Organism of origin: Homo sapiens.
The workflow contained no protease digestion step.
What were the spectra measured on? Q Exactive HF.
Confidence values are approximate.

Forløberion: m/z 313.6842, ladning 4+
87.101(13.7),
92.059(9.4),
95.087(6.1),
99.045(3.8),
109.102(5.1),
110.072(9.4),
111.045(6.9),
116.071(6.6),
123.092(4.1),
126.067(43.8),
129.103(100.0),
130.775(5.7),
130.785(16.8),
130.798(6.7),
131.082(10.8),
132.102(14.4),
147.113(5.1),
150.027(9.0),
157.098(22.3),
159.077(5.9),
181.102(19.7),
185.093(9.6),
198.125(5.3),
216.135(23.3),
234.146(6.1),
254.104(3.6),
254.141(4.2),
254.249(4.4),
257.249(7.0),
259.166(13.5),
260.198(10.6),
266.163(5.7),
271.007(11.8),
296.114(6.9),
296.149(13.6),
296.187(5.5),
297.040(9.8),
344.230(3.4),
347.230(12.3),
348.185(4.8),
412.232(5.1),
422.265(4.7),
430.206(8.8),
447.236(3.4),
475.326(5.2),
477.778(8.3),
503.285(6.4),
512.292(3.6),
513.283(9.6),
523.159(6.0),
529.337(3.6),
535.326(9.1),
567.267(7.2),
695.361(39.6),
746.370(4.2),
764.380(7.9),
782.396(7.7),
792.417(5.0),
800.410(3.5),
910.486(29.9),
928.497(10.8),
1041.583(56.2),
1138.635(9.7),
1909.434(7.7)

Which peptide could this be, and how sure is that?
- IPSADRHKSKL	0.99

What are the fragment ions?
110.07 is immonium H, 132.10 is y1, 260.20 is y2, 347.23 is y3, 475.33 is y4, 477.78 is y8^2, 512.29 is y9-H2O^2, 1041.58 is y9, 1138.64 is y10

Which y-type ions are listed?
y1, y2, y3, y4, y8, y9 and y10.

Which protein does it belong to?
Ubiquitin-like modifier-activating enzyme 1 (UBA1, P22314), residues 875 to 885.

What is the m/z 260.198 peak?
m/z 260.198 is assigned as y2, that is, the last 2 residues (KL), charge 1+.